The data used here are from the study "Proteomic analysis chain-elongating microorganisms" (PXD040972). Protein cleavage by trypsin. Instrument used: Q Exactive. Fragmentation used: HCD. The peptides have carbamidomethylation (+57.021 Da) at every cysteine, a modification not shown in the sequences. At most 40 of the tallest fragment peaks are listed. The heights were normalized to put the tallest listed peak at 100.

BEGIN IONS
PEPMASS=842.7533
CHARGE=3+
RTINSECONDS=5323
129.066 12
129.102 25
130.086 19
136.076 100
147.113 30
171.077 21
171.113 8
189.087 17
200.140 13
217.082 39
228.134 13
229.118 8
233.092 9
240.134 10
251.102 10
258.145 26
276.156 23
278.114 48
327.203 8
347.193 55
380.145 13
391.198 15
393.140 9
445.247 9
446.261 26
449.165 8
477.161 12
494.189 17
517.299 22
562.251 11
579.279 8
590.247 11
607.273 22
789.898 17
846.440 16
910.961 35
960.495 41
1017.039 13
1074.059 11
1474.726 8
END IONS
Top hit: TDYNLVELGGANRYETNVAVAEK (confidence 99%)
Mass error: -0.7 ppm
Explained intensity: 89%
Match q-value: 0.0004
Precursor neutral mass: 2525.238 Da
What each peak is: 129.066 = int. GA, 129.102 = y_1-18, 130.086 = y_1-17, 136.076 = immonium Y, 147.113 = y_1, 171.113 = int. LG, 189.087 = a_2, 200.140 = int. NL-28, 217.082 = b_2, 228.134 = int. NL, 229.118 = int. VE, 258.145 = y_2-18, 276.156 = y_2, 278.114 = int. YN, 327.203 = int. NLV, 347.193 = y_3, 380.145 = b_3, 391.198 = int. YNL, 393.140 = int. DYN, 446.261 = y_4, 477.161 = b_4-17, 494.189 = b_4, 517.299 = y_5, 579.279 = a_5, 590.247 = b_5-17, 607.273 = b_5, 789.898 = y_15^2, 846.440 = y_16^2, 910.961 = y_17^2, 960.495 = y_9, 1017.039 = y_19^2, 1074.059 = y_20^2